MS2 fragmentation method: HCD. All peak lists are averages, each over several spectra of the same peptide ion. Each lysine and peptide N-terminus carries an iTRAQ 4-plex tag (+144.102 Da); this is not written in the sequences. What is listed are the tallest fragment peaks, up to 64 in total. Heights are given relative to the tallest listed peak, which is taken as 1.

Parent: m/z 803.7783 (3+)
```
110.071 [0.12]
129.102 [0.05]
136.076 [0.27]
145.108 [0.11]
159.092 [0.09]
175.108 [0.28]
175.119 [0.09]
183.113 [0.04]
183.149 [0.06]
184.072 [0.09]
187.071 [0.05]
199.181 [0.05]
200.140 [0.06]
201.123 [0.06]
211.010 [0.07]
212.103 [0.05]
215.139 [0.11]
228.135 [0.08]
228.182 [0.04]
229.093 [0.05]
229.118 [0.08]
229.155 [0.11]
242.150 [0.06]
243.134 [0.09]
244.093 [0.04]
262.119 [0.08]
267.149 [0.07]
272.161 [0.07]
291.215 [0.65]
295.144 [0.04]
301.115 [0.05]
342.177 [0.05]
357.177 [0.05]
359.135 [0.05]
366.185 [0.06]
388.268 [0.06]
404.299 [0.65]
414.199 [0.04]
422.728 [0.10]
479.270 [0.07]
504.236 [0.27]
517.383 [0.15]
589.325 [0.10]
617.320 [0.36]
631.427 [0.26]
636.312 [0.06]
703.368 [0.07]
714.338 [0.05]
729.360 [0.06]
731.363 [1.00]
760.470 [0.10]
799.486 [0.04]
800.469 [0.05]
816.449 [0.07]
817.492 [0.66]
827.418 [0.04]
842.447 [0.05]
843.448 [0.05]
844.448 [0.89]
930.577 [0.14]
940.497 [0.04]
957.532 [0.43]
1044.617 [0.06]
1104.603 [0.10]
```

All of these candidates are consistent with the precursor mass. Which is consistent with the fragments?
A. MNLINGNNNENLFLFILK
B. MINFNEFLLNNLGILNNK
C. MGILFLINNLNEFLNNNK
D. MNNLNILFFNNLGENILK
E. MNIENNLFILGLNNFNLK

D, MNNLNILFFNNLGENILK. b and y ions with a match: 3 for A, 1 for B, 1 for C, 14 for D and 2 for E.

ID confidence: secure
Peak annotations:
- 291.215: y1
- 404.299: y2
- 517.383: y3
- 631.427: y4
- 760.470: y5
- 817.492: y6
- 930.577: y7
- 1044.617: y8
- 504.236: b3
- 617.320: b4
- 731.363: b5
- 844.448: b6
- 957.532: b7
- 1104.603: b8
- 799.486: y6-H2O
- 800.469: y6-NH3
- 714.338: b5-NH3
- 827.418: b6-NH3
- 940.497: b7-NH3
- 589.325: a4
- 703.368: a5
- 816.449: a6
- 187.071: GE internal
- 200.140: NL-CO internal
- 228.135: NL internal
- 229.093: NN internal
- 244.093: EN internal
- 262.119: FN internal
- 267.149: FF-CO internal
- 295.144: FF internal
- 301.115: GEN internal
- 342.177: NNL internal
- 357.177: ENI internal
- 414.199: NLGE internal
- 145.108: cleaved tag